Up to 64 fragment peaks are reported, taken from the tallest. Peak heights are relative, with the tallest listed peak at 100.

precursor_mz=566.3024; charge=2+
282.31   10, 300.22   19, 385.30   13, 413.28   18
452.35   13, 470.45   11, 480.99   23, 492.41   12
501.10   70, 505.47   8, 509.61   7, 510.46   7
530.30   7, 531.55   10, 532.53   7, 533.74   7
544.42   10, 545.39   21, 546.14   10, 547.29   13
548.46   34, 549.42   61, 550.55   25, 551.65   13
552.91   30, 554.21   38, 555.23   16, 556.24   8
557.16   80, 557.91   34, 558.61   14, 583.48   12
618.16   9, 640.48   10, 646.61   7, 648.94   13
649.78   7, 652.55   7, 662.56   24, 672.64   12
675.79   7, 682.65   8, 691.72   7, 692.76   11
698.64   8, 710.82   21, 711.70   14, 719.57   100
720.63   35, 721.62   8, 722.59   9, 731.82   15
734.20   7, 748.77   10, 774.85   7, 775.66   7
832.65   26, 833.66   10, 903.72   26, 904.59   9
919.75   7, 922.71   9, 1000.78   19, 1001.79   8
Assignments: {"y3": 492.41, "y4": 549.42, "y5": 662.56, "y6": 719.57, "y7": 832.65, "y8": 903.72, "y9": 1000.78, "y9++": 501.10, "b3": 300.22, "b4": 413.28, "b5": 470.45, "b6": 583.48, "b7": 640.48, "b3-H2O": 282.31, "b5-H2O": 452.35, "a4": 385.30, "parent-H2O++": 557.16, "y4 isotope": 550.55, "y6 isotope": 720.63, "y7 isotope": 833.66, "y8 isotope": 904.59, "y9 isotope": 1001.79}
Peptide call: MPALGLGVW[+31.9898]R (strong)
Calculated monoisotopic mass: 1130.5906 Da | Precursor mass error: -0.4 ppm | Cleavages seen: 7 of 9 | Order not shown by the fragments: V8-R10

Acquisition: The sample was prepared from Selaginella moellendorffii. Conditions of this sample: run type: fraction series; material: green tissue; extract: native protein extract, size exclusion chromatography; fraction: SEC fraction 26. Cleaved with trypsin. Spectra were acquired on Orbitrap Fusion Lumos. Fragment masses are of low resolution, good to about 0.5 m/z.